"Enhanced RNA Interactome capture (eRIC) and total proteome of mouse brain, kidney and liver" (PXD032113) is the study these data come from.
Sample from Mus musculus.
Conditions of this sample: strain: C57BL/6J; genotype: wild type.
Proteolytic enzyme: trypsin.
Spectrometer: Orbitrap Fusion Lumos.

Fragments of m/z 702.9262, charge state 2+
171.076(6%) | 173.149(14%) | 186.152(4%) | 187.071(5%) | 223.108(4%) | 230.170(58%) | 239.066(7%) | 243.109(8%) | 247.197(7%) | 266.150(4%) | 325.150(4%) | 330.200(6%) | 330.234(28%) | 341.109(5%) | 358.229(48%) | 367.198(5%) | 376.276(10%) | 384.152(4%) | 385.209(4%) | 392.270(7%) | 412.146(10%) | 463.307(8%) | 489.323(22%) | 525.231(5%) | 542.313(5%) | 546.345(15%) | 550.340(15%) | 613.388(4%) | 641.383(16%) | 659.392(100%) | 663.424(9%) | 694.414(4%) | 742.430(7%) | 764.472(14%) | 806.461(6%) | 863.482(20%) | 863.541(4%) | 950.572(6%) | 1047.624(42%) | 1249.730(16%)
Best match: (tmt)-QPSVTISSK(tmt)
P(correct): 99%
Next best: nothing close
Elemental formula: C56[13C]8H111N13[15N]2O19; Monoisotopic mass: 1403.8390 Da; Precursor mass error: -0.8 ppm; Share of listed intensity explained: 50%; Neutral mass: 1403.838 Da; Residues the ladder does not order: none
Marked peaks:
* 230.170 = intact tag
* 330.234 = a1
* 358.229 = b1
* 376.276 = y1
* 385.209 = PSVT internal
* 463.307 = y2
* 542.313 = b3
* 550.340 = y3
* 613.388 = a4
* 641.383 = b4
* 663.424 = y4
* 694.414 = precursor-NH3++
* 742.430 = b5
* 764.472 = y5
* 863.541 = y6
* 950.572 = y7
* 1047.624 = y8